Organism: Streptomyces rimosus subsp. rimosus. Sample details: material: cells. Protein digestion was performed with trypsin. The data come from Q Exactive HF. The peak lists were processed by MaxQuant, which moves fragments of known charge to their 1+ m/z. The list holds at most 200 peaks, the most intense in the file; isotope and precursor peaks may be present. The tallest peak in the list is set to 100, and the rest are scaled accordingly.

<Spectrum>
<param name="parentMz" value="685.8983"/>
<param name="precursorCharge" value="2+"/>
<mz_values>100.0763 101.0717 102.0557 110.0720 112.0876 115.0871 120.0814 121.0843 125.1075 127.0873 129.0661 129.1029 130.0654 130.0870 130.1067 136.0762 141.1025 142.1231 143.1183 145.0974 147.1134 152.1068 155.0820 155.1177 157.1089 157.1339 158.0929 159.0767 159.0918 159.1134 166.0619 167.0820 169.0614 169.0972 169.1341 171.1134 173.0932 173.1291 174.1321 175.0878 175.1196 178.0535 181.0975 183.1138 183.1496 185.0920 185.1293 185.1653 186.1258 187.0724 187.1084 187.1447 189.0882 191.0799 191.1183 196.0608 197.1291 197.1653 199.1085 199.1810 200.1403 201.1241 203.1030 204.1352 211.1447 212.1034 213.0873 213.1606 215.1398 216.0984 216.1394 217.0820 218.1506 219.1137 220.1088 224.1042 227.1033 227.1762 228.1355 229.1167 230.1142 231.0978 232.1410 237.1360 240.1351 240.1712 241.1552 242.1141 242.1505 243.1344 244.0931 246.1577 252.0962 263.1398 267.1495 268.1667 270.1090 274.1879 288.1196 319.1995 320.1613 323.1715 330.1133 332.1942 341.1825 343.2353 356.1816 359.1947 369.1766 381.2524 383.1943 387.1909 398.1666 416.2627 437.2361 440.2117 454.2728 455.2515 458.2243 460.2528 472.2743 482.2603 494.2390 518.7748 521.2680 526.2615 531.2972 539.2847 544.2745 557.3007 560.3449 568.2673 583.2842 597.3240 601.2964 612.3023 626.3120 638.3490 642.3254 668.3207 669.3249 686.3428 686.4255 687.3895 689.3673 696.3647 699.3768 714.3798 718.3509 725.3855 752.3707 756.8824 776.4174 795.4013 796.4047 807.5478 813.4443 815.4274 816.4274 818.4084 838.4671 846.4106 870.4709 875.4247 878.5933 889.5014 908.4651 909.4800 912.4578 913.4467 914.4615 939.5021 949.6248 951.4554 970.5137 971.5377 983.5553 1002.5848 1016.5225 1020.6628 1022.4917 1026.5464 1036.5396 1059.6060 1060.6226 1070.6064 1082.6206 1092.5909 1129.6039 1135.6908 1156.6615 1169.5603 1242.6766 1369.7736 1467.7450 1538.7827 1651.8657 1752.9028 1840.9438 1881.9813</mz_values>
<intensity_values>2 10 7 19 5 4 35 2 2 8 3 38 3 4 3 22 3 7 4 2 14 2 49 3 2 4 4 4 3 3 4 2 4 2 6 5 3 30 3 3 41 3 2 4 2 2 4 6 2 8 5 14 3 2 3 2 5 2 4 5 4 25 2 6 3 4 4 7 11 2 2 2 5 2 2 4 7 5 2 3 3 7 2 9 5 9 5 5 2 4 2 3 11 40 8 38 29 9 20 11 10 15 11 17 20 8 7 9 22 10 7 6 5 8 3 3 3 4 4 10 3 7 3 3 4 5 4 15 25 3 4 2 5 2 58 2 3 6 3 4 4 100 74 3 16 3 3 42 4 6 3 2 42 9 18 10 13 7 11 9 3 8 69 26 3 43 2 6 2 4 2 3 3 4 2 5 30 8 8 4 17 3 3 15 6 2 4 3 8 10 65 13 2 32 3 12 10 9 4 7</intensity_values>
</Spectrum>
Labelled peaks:
147.1134: y1
218.1506: y2
319.1995: y3
560.3449: y5
776.4174: y7
889.5014: y8
1002.5848: y9
1059.6060: y10
1156.6615: y11
215.1398: b2
129.1029: y1-H2O
130.0870: y1-NH3
200.1403: y2-H2O
201.1241: y2-NH3
197.1291: b2-H2O
187.1447: a2
101.0717: imm Q
102.0557: imm E
130.1067: y1-H2O isotope
Best match: LTPGILSEQITAK
Est. probability: 0.99
Elemental formula: C61H107N15O20 | Monoisotopic mass: 1369.7817 Da | Matched intensity: 17% | Protein match: Signal transduction histidine-protein kinase/phosphatase MprB (arlS2, A0ABY3Z5H6) | Location: 61-73 | Protein's organism: Streptomyces rimosus